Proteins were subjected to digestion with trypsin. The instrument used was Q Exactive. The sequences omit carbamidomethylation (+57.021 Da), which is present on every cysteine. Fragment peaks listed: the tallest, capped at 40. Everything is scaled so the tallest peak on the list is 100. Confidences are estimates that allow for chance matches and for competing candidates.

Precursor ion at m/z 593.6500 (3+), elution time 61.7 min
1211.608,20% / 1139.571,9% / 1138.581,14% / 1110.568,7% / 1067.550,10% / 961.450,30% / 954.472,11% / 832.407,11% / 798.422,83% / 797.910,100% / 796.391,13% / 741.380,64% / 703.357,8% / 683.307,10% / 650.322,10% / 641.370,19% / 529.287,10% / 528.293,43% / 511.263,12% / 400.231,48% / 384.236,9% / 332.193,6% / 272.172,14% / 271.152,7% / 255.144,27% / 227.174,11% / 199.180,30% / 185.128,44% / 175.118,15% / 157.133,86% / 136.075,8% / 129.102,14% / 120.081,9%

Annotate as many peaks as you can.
[(797.910, "y16++"), (157.133, "a2"), (741.380, "y15++"), (400.231, "y4"), (185.128, "b2"), (528.293, "y5"), (199.180, "internal LL-CO"), (255.144, "y2-NH3"), (1211.608, "y12"), (641.370, "y6"), (175.118, "y1"), (1138.581, "b12"), (272.172, "y2"), (511.263, "y5-NH3"), (227.174, "internal LL"), (1067.550, "b11"), (384.236, "internal LGGR"), (271.152, "internal GGR")]

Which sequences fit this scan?
  ALLGGRPEADSALQGAPR: fairly high, 90%